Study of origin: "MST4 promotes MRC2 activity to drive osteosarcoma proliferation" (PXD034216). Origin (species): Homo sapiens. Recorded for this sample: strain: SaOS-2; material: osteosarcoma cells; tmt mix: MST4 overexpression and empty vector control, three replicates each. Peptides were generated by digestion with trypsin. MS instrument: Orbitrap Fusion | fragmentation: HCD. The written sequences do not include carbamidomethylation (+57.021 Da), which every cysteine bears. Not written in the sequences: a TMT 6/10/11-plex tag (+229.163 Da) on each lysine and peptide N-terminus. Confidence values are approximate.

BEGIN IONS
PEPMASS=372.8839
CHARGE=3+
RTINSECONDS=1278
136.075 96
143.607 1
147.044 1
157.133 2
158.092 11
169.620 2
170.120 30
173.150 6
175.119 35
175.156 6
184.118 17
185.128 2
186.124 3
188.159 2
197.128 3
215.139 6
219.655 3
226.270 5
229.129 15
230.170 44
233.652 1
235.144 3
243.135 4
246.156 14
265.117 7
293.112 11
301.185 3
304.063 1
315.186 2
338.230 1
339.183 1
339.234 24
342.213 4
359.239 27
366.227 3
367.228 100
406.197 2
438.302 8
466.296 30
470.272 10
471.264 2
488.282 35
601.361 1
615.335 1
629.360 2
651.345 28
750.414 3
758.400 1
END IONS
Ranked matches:
#1 HVYEIAR, confident, 99%
Elemental formula: C48[13C]4H82N13[15N]O13 | Monoisotopic mass: 1115.6290 Da | Mass error: +0.7 ppm | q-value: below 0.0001 | Organism: Homo sapiens | Precursor neutral mass: 1115.630 Da | Residues the ladder does not order: none
Fragment assignments:
y(1) 175.12
y(2) 246.16
y(3) 359.24
y(4) 488.28
y(5) 651.35
y(6) 750.41
b(1) 367.23
b(1)^2 184.12
b(2) 466.30
b(2)^2 233.65
b(3) 629.36
b(3)^2 315.19
b(4) 758.40
y(1)-NH3 158.09
y(2)-NH3 229.13
y(3)-NH3 342.21
y(4)-H2O 470.27
a(1) 339.23
a(2) 438.30
a(3) 601.36
internal-IA-CO 157.13
internal-IA 185.13
internal-EI-CO 215.14
internal-EI 243.14
internal-YE-CO 265.12
internal-YE 293.11
internal-YEI 406.20
imm. Y 136.08
intact tag 230.17